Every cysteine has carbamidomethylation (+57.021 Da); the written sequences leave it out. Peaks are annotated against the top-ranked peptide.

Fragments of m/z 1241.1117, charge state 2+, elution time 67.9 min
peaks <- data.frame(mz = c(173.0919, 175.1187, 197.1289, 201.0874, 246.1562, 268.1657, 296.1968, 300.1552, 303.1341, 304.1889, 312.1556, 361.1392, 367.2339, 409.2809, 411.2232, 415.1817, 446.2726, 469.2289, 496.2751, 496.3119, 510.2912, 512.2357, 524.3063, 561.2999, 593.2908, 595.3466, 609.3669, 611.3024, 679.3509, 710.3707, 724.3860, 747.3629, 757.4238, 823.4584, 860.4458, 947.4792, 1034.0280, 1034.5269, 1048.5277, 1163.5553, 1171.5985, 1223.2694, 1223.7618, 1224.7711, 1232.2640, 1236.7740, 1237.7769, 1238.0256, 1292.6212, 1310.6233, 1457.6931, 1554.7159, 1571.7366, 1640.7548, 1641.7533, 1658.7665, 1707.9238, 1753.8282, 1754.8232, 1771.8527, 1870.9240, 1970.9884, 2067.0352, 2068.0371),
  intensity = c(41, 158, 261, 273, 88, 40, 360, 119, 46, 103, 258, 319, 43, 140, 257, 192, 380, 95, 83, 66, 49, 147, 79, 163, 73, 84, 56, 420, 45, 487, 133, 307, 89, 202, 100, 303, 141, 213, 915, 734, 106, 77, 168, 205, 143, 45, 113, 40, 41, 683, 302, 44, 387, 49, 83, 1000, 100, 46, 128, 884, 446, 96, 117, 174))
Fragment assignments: 175.1187 (y1), 246.1562 (y2), 446.2726 (y4), 561.2999 (y5), 747.3629 (y7), 860.4458 (y8), 947.4792 (y9), 1048.5277 (y10), 1163.5553 (y11), 1310.6233 (y12), 1457.6931 (y13), 1571.7366 (y14), 1658.7665 (y15), 1771.8527 (y16), 1870.9240 (y17), 2067.0352 (y19), 1034.0280 (y19 2+), 201.0874 (b2), 300.1552 (b3), 415.1817 (b4), 512.2357 (b5), 611.3024 (b6), 710.3707 (b7), 823.4584 (b8), 1171.5985 (b11), 1292.6212 (y12-H2O), 1554.7159 (y14-NH3), 1640.7548 (y15-H2O), 1641.7533 (y15-NH3), 1753.8282 (y16-H2O), 1754.8232 (y16-NH3), 593.2908 (b6-H2O), 173.0919 (a2), 197.1289 (internal-PV), 296.1968 (internal-PVV), 312.1556 (internal-VDP), 409.2809 (internal-PVVL), 411.2232 (internal-VDPV), 496.3119 (internal-PVVLS), 1034.5269 (y19 2+ M+1), 2068.0371 (y19 M+1)
Peptide matches:
1. AEVDPVVLSNFFN[+0.9840]TSLGEDSLAR (0.99)
Modifications: deamidation on N13
Monoisotopic mass: 2480.2071 Da
Error: +0.7 ppm
Explained intensity: 83%
Bonds covered: 19 of 22
From protein: Slr1506 protein (slr1506, P73946)
Location: 134-156
Organism: Synechocystis sp.
Measured neutral mass: 2480.209 Da

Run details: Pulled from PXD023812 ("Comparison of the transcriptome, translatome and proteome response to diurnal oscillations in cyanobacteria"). Sampled organism(s): Synechocystis sp. PCC 6803 substr. GT-I. The sample: strain: PCC 6803 substrain GT-I; material: cells; medium: BG-11; setting: turbidostat photobioreactor, artificial day-night light regime, 7% CO2. Protease used: trypsin. MS/MS on Q Exactive HF, fragmentation by HCD.